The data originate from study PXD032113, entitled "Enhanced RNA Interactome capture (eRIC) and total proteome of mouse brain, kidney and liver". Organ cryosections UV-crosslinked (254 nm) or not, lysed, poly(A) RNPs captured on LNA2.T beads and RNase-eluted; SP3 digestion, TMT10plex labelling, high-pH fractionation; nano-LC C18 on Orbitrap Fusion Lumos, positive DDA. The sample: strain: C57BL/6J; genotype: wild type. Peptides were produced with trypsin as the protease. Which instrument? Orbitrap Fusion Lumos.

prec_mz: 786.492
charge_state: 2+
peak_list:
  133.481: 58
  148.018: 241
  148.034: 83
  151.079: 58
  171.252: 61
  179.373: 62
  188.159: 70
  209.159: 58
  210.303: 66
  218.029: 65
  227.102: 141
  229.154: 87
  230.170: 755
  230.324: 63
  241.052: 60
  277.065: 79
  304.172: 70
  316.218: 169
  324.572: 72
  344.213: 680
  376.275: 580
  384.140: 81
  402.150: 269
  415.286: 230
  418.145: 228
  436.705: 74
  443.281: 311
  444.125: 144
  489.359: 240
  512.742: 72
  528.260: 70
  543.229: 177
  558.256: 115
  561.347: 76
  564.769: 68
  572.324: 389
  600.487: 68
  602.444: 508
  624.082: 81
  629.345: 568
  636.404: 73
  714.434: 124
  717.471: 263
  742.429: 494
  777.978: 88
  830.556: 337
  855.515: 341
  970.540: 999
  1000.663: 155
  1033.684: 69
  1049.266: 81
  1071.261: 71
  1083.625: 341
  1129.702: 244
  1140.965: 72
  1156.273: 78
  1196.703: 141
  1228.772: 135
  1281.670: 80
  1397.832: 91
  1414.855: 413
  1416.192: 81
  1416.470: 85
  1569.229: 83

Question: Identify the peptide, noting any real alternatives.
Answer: (tmt)-NVQ(deam)GIIDILK(tmt), probability 99%

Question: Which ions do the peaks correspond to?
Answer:
intact tag	230.17
a1+	316.22
b1+	344.21
y1+	376.28
a2+	415.29
b2+	443.28
y2+	489.36
b3+	572.32
y3+	602.44
b4+	629.35
a5+	714.43
y4+	717.47
b5+	742.43
prec-NH3++	777.98
y5+	830.56
b6+	855.52
b7+	970.54
y7+	1000.66
b8+	1083.63
y8+	1129.70
b9+	1196.70
y9+	1228.77

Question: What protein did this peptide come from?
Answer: Leucine-rich PPR motif-containing protein, mitochondrial (Lrpprc, Q6PB66), residues 453 to 462.